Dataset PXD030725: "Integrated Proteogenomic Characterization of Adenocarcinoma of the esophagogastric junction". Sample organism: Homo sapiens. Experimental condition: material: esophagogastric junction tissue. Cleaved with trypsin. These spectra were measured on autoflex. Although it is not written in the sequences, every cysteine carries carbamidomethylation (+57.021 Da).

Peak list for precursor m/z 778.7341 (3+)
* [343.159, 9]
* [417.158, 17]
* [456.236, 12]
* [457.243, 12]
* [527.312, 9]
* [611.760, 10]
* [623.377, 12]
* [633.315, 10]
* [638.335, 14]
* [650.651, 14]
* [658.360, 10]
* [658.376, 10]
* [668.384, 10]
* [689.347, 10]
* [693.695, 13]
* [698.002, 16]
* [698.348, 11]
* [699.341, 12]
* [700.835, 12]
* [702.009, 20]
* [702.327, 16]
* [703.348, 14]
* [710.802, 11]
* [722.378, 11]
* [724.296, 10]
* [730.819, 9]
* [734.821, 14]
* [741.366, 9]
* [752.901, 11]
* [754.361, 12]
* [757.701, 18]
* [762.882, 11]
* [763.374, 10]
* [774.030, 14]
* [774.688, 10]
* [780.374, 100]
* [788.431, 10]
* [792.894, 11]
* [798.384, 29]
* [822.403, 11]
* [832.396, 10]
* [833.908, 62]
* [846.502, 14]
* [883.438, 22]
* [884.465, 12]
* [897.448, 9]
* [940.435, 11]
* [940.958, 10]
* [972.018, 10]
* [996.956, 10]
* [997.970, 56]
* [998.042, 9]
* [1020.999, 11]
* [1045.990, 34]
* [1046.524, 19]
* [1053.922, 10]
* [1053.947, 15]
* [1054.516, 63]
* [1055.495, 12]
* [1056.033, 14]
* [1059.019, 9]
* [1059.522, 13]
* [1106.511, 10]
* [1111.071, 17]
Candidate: ILLDNVAAEQAHNLPSCPMLK
P(correct): 0.99
PTMs: only the fixed ones
Monoisotopic mass: 2333.1872 Da
Precursor neutral mass: 2333.180 Da
Termini: one end was not made by the enzyme
Order not shown by the fragments: D4-N5, Q10-H12, N13-L14, P15-K21
Interpreted peaks: 832.396 y7, 1059.522 y9 +NL, 698.348 y12++ +QAH, 762.882 y13++ +E, 798.384 y14++ +A, 833.908 y15++ +A, 883.438 y16++ +V, 997.970 y18++ +DN, 1054.516 y19++ +L, 703.348 y19+++, 1111.071 y20++ +L, 638.335 b12++, 689.347 y12-H2O++, 754.361 y13-NH3++, 1045.990 y19-NH3++, 343.159 internal-LDN